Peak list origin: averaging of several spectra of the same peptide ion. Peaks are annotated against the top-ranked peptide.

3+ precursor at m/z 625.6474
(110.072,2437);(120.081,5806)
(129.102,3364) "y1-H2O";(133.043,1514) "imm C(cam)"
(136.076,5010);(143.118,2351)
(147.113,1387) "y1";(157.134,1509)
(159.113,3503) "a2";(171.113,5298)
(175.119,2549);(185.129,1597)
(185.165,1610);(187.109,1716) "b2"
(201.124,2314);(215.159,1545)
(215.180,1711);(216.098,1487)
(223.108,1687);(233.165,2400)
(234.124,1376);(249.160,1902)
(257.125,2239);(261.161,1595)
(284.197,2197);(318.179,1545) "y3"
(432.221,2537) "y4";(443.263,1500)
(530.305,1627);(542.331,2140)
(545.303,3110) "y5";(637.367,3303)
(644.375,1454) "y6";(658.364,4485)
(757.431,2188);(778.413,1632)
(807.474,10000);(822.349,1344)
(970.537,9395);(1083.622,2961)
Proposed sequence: SVANAII[+15.9949]AAC[+57.0215]DEVLNNGK (prob. 0.90)
Elemental formula: C77H131N23O29S
Species: Escherichia coli
Residues the ladder does not order: S1-V2, A3-E12, N16-G17

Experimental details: The sample originates from Escherichia coli. The peptide ions were fragmented by HCD.